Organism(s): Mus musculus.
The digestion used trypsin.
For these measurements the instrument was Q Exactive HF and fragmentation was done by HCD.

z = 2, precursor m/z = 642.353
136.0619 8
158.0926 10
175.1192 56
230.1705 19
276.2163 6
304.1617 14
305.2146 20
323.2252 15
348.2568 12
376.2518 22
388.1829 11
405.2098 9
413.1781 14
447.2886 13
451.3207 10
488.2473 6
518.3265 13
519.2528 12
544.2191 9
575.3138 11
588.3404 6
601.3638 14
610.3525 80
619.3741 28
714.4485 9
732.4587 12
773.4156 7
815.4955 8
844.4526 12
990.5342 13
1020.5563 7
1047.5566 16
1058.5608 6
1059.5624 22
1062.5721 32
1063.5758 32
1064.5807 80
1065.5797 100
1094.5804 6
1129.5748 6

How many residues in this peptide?
9 amino acid residues.

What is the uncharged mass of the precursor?
1282.691 Da, found by subtracting 1.00728 from the m/z and multiplying the difference by 2.

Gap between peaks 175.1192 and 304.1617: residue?
A gap of 129.0425 fits glutamate (E), residue mass 129.0426.

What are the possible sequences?
[+304.2071]-AAATLM[+15.9949]TER (confidence 0.99)

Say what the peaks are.
175.1192 y1; 304.1617 y2; 405.2098 y3; 376.2518 b1; 447.2886 b2; 518.3265 b3; 619.3741 b4; 732.4587 b5; 158.0926 y1-NH3; 388.1829 y3-NH3; 488.2473 y4-CH4SO; 773.4156 y7-CH4SO; 844.4526 y8-CH4SO; 601.3638 b4-H2O; 714.4485 b5-H2O; 815.4955 b6-CH4SO; 348.2568 a1; 610.3525 precursor-CH4SO++; 305.2146 tag ion

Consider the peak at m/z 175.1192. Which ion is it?
It is y1 at m/z 175.1192: the last residue (R), charge 1+.

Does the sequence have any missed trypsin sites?
Zero missed sites.

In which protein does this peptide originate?
Band 3 anion transport protein (Slc4a1, P04919), residues 297 to 305.